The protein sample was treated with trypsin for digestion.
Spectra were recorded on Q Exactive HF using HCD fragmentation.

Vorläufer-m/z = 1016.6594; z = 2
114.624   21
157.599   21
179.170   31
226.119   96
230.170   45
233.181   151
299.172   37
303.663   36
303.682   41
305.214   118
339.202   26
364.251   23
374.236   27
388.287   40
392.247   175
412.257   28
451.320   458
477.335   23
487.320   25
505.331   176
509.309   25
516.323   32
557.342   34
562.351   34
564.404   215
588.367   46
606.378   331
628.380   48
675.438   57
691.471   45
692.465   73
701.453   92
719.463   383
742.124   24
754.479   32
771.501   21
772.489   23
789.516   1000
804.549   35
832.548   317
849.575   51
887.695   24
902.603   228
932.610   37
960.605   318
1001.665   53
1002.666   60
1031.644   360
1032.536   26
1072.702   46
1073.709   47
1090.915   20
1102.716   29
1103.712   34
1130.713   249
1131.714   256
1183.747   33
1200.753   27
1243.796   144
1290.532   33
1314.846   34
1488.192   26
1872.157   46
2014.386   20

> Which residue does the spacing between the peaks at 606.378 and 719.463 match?
The gap amounts to 113.085; the matching residue is leucine or isoleucine (L/I) at residue mass 113.084.

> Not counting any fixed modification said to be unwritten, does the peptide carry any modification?
Yes, as follows: a TMTpro tag on the N-terminus and a TMTpro tag on K13.

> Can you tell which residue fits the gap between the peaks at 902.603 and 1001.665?
The peaks are 99.062 apart, matching valine (V) with residue mass 99.068.

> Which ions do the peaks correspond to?
y1 +K[TMTpro] 451.320, y2 +I 564.404, y3 +Q 692.465, y4 +P 789.516, y5 +L 902.603, y6 +V 1001.665, y7 +A 1072.702, b1 +[TMTpro]-S 392.247, b2 +L 505.331, b3 +T 606.378, b4 +L 719.463, b5 +L 832.548, b6 +Q 960.605, b7 +A 1031.644, b8 +V 1130.713, b9 +L 1243.796, y3-NH3 675.438, y4-H2O 771.501, y4-NH3 772.489, y8-NH3 1183.747, b2-H2O 487.320, b3-H2O 588.367, b4-H2O 701.453, a1 364.251, a2 477.335, a4 691.471, a5 804.549, a6 932.610, a8 1102.716, internal PQ 226.119, internal QAV 299.172, internal LPQ 339.202, internal LQAV 412.257, whole tag 305.214, y6 iso1 1002.666, y7 iso1 1073.709, a8 iso1 1103.712, b8 iso1 1131.714

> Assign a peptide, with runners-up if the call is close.
[TMTpro]-SLTLLQAVLPQIK[TMTpro]
Conf.: 0.99

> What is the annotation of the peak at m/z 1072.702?
What appears at m/z 1072.702 is y7, namely the last 7 residues (AVLPQIK), charge 1+.

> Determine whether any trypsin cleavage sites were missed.
Zero missed sites.

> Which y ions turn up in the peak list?
y1, y2, y3, y4, y5, y6 and y7.

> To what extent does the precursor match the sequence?
theoretical_mz=1016.6549; error=+4.4 ppm.